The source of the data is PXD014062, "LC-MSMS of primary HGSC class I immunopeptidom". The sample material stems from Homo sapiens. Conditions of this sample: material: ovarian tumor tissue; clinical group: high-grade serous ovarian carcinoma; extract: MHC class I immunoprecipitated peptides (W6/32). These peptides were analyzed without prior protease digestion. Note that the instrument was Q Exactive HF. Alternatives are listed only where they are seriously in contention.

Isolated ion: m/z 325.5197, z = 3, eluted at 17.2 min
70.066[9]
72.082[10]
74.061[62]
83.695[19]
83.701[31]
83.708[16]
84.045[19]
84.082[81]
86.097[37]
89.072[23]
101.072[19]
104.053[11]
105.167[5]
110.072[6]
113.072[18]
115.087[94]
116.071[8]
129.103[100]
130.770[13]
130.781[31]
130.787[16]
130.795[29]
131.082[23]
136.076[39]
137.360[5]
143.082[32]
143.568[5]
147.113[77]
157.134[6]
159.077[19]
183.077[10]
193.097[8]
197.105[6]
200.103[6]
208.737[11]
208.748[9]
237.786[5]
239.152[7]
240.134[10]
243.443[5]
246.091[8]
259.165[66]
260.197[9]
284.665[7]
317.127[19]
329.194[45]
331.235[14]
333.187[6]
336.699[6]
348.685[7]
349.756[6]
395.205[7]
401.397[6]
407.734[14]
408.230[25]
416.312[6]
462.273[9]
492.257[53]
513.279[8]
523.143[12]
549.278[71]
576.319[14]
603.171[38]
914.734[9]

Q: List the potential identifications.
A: AAQKNMALK
Assignment confidence: firm

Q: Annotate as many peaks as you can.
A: 74.061 -> y1++ | 84.045 -> immonium Q-NH3 | 84.082 -> immonium K-NH3 | 86.097 -> immonium L/I | 101.072 -> immonium Q | 104.053 -> immonium M | 115.087 -> a2 | 129.103 -> y1-H2O | 143.082 -> b2 | 147.113 -> y1 | 260.197 -> y2 | 317.127 -> int(NMA) | 331.235 -> y3 | 408.230 -> y7-NH3++ | 462.273 -> y4 | 513.279 -> b5 | 576.319 -> y5

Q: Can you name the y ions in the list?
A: y1, y2, y3, y4 and y5.

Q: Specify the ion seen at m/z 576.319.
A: The signal at m/z 576.319 corresponds to y5, namely the last 5 residues (NMALK), charge 1+.

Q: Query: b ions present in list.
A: b2 and b5.

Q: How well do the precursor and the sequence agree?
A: The calculated m/z comes out at 325.5199, for an error of -0.6 ppm.